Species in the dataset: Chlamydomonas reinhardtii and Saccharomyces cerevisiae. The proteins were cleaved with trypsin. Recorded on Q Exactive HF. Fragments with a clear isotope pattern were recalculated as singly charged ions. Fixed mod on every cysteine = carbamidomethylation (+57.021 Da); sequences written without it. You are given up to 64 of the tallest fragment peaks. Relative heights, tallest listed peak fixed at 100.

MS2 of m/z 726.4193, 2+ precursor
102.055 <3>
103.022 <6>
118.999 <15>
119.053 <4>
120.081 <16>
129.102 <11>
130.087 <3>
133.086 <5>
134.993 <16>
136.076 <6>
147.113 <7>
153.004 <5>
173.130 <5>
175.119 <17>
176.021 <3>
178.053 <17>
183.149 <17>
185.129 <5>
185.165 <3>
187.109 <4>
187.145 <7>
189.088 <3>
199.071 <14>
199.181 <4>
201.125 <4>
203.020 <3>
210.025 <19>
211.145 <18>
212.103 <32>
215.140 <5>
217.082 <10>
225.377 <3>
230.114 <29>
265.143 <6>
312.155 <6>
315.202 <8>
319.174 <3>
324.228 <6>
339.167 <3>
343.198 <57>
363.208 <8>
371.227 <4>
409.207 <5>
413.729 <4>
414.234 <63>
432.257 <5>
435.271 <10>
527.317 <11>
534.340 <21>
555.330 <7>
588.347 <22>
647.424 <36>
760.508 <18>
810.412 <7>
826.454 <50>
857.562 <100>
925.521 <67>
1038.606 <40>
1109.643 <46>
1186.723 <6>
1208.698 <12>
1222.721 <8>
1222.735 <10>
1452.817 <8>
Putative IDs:
* [Carbamyl]-SVIAIVTHGVLSGR (90%)
Modified residues: carbamylation on the N-terminus
Calculated monoisotopic mass: 1450.8256 Da
Precursor error: -1.1 ppm
Explained intensity: 50%
Cleavages seen: 10 of 13
Source protein: Ribose-phosphate pyrophosphokinase 3 (PRS3, P38689)
Protein positions: 245-258
Species: Saccharomyces cerevisiae
Observed mass: 1450.824 Da
Assigned peaks: internal-VT-CO = 173.130; y1 = 175.119; internal-IA = 185.129; internal-VT = 201.125; b2-H2O = 212.103; b2 = 230.114; a3 = 315.202; y3 = 319.174; b3 = 343.198; y7(2+) = 363.208; y8(2+) = 413.729; b4 = 414.234; y4 = 432.257; b5 = 527.317; y11(2+) = 555.330; y6 = 588.347; y8 = 826.454; y9 = 925.521; y10 = 1038.606; y11 = 1109.643; y12 = 1222.721